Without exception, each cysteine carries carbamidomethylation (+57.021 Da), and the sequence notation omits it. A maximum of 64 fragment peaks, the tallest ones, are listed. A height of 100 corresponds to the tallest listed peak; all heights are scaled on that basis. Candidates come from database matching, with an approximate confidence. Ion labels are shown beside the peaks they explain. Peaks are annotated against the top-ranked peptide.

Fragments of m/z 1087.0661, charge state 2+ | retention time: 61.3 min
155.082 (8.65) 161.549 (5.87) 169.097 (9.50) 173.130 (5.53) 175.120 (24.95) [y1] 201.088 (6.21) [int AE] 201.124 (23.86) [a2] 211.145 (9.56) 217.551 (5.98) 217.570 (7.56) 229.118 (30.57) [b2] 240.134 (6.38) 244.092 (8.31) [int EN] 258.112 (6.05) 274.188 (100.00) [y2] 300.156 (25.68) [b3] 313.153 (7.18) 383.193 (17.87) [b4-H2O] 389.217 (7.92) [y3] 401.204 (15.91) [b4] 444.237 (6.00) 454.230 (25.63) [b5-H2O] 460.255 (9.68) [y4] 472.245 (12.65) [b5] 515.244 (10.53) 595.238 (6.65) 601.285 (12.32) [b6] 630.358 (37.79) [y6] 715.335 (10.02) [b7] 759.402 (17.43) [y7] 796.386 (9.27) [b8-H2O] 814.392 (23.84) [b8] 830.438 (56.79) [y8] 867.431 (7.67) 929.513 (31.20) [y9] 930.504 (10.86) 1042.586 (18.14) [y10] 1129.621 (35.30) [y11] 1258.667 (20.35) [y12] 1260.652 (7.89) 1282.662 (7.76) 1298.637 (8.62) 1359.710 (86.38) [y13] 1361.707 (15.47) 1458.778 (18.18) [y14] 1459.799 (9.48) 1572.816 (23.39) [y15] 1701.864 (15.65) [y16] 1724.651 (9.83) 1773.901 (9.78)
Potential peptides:
1) DLATAENVTESLVAEGLADVR, very strong, 99%
Modified residues: none; Explained intensity: 80%; Backbone bonds with an ion: 18 of 20; From protein: Staphylococcal nuclease domain-containing protein 1 (LmTUDOR-SN, A0A1L7NZM8)

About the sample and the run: Sample details: material: dried whole insect powder. The protein sample was treated with trypsin for digestion. What were the spectra measured on? Q Exactive HF.